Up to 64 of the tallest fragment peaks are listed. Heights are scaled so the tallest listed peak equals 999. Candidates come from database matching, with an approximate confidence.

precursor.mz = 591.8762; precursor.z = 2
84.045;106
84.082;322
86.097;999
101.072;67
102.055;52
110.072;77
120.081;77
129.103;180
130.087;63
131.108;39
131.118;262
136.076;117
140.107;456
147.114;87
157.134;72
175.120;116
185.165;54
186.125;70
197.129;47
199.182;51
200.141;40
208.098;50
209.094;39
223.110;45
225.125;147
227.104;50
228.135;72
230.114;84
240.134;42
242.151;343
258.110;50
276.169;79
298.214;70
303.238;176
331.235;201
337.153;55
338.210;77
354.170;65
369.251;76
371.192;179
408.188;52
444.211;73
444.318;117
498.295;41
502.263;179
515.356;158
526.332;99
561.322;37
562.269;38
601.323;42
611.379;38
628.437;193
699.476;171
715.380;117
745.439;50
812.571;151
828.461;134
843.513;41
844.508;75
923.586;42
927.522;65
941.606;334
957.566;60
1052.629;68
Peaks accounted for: y1 147.114; y2 331.235; y3 444.318; y4 515.356; y5 628.437; y6 699.476; y7 812.571; y8 941.606; b2 242.151; b3 371.192; y1-H2O 129.103; y1-NH3 130.087; y8-H2O 923.586; y9-NH3 1052.629; y9-H2O^2+ 526.332; b2-NH3 225.125; b3-NH3 354.170; QE-CO internal 230.114; QE internal 258.110; LK(+56.03) internal 298.214; ALK(+56.03) internal 369.251; immonium E-H2O 84.045; immonium K-NH3 84.082; immonium L/I 86.097; immonium Q 101.072; immonium E 102.055
ID: LQELALALK(+56.03)K 90%
Mods: propionylation on K9
Molecular formula: C55H99N13O15
Calculated mass: 1181.7384 Da
Mass error: -0.4 ppm
Protein: Transmembrane protein 120A (TMEM120A, Q9BXJ8)
Position in protein: 58-67
Organism: Homo sapiens
Precursor neutral mass: 1181.738 Da

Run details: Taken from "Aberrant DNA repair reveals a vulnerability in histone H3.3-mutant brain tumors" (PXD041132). Sample source (organism): Homo sapiens. Digestion enzyme: trypsin. Mass spectrometer: Q Exactive HF. Fragmentation method: HCD.